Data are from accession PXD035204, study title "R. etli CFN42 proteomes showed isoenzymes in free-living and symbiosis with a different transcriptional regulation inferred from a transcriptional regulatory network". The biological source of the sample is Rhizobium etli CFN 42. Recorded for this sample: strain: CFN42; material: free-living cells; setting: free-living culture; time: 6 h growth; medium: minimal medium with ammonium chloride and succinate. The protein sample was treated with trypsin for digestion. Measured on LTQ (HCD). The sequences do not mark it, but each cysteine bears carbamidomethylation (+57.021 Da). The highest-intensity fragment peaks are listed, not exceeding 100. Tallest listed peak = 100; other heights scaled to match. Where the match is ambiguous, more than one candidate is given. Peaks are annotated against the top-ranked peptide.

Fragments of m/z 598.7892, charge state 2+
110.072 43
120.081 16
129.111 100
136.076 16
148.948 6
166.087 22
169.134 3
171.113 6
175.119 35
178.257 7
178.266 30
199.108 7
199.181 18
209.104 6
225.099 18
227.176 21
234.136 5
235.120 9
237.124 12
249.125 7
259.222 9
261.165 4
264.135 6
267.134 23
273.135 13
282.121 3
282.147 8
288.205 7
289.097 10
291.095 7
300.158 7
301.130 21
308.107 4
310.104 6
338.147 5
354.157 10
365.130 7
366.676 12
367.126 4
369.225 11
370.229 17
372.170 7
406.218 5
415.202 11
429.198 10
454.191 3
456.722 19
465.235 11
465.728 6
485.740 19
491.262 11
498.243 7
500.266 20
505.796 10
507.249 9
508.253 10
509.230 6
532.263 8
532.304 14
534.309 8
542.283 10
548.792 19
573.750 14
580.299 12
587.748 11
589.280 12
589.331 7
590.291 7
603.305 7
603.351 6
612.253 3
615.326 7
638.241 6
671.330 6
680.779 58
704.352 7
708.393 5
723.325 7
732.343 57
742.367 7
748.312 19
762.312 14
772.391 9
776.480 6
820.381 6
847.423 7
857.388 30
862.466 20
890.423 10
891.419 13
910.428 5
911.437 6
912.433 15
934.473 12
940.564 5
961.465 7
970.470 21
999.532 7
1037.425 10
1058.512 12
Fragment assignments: 166.087 [y1 +F]; 267.134 [y2 +T]; 465.235 [y4 +PT]; 225.099 [b2 +SH]; 282.121 [b3 +G]; 532.263 [b5 +IH]; 603.305 [b6 +A]; 732.343 [b7 +E]; 366.676 [b7^2+]; 415.202 [b8^2+ +P]; 465.728 [b9^2+ +T]; 249.125 [y2-18]; 912.433 [b9-18]; 456.722 [b9-18^2+]; 507.249 [b10-18^2+]; 704.352 [a7]; 282.147 [internal PTT-18]; 300.158 [internal PTT]; 338.147 [internal HAE]; 429.198 [internal EPTT]; 110.072 [Imm-H]; 120.081 [Imm-F]
Possible sequences:
* SHGIHAEPTTF, probability 99%
PTMs: none; Elemental formula: C53H77N15O17; Calculated mass: 1195.5622 Da; Precursor error: +1.4 ppm; Cleavages seen: 8 of 10; Source protein: Adenylosuccinate lyase (purB, Q2K7Y3); Position in protein: 143-153; Taxon: Rhizobium etli; Measured neutral mass: 1195.564 Da; Order not shown by the fragments: S1-H2, I4-H5